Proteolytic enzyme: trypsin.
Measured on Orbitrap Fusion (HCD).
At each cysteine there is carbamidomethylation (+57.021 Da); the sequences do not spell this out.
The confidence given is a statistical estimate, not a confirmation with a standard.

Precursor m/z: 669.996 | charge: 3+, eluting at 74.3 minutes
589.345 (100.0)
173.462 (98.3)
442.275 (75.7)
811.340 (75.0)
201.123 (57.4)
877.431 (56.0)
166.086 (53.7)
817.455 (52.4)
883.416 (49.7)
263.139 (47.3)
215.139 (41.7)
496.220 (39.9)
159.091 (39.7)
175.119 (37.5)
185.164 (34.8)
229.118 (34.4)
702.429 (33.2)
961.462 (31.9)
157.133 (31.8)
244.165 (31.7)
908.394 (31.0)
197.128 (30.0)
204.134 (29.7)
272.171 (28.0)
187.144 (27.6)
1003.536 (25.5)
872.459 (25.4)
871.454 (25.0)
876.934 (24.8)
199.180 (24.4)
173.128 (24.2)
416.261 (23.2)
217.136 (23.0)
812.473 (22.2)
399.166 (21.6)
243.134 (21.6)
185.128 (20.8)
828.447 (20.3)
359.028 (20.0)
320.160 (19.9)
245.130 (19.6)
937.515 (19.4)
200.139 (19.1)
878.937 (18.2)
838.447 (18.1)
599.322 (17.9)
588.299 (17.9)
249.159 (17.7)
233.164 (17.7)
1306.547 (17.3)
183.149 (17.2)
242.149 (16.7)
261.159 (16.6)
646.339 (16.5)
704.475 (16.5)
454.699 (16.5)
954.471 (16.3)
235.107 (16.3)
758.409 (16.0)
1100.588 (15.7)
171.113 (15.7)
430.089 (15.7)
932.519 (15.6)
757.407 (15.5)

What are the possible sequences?
MAIHQDDPPWDIFGIPR, probability 0.99

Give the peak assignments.
Imm-W at 159.091, y1 at 175.119, y2 at 272.171, int(PWD) at 399.166, y4 at 442.275, b8++ at 454.699, int(DPPW) at 496.220, y5 at 589.345, y10++ at 599.322, y6 at 702.429, b7 at 811.340, y7 at 817.455, b8 at 908.394, y8 at 1003.536, y9 at 1100.588, b11 at 1306.547

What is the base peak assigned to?
m/z 589.345: y5, the last 5 residues (FGIPR), charge 1+.

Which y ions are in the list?
y1, y2, y4, y5, y6, y7, y8, y9 and y10.

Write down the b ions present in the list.
b7, b8 and b11.